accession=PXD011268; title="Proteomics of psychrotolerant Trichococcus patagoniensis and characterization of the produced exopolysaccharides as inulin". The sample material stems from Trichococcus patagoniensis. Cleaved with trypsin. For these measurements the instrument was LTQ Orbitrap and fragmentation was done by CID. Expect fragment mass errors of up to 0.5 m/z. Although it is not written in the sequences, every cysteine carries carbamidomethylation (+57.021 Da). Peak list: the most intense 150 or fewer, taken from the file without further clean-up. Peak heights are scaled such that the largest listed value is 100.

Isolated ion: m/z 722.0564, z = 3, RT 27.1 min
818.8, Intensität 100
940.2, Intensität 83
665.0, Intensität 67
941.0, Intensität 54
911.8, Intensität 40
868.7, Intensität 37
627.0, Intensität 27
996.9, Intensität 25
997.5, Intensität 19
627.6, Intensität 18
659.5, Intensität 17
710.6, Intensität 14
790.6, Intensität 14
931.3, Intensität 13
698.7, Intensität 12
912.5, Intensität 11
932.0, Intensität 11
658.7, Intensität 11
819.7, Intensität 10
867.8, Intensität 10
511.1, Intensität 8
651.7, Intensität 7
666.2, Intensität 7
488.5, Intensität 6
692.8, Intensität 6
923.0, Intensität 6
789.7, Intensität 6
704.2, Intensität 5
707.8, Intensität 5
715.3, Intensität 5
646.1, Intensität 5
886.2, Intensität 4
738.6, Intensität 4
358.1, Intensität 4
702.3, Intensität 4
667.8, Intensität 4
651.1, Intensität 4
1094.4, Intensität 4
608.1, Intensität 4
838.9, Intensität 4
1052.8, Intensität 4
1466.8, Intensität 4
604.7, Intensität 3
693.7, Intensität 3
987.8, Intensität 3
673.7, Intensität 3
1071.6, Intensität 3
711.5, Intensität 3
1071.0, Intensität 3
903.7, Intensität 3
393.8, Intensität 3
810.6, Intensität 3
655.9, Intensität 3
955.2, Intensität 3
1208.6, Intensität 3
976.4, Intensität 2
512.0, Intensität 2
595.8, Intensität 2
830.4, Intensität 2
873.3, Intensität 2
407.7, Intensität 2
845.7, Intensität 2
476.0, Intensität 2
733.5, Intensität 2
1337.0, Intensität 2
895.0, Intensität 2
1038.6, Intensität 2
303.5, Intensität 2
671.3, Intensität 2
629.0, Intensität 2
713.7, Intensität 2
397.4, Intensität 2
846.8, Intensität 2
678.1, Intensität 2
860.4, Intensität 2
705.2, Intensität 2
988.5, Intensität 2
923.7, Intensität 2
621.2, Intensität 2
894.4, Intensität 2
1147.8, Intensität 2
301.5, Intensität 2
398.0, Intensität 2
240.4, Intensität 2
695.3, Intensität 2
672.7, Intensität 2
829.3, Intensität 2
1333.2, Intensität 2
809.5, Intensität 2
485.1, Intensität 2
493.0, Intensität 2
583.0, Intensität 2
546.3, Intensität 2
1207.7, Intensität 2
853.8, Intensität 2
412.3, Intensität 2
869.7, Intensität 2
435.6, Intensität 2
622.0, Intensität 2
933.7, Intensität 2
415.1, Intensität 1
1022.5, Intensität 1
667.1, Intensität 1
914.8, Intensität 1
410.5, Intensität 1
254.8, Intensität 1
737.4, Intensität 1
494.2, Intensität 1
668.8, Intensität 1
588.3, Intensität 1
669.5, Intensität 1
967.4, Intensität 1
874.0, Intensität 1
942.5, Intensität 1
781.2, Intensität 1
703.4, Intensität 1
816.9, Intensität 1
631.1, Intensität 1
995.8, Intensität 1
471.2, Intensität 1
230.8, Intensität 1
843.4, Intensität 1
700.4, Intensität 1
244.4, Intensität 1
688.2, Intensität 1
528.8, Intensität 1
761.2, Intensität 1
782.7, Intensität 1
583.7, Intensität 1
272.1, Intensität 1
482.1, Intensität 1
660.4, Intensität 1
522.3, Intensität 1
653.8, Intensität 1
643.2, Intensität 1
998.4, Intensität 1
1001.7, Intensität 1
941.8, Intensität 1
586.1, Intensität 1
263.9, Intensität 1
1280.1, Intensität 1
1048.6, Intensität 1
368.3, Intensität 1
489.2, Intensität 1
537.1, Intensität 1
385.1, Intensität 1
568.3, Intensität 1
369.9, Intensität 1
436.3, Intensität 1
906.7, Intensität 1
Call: ATIGSVGNEQHELINIGKAGR - 99%
Precursor error: +3.6 ppm | Intensity explained: 43% | Cleavages seen: 8 of 20 | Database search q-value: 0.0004 | Protein: Large ribosomal subunit protein uL2 (rplB, A0A2T5IPC1) | Location: 190-210 | Observed mass: 2163.147 Da
Labelled peaks:
* 627.0 = y18^3
* 665.0 = y19^3
* 698.7 = y20^3
* 818.8 = y15^2
* 838.9 = b16^2
* 867.8 = b17^2 or y16^2
* 911.8 = y17^2
* 932.0 = b18^2
* 940.2 = y18^2
* 996.9 = y19^2
* 1094.4 = b11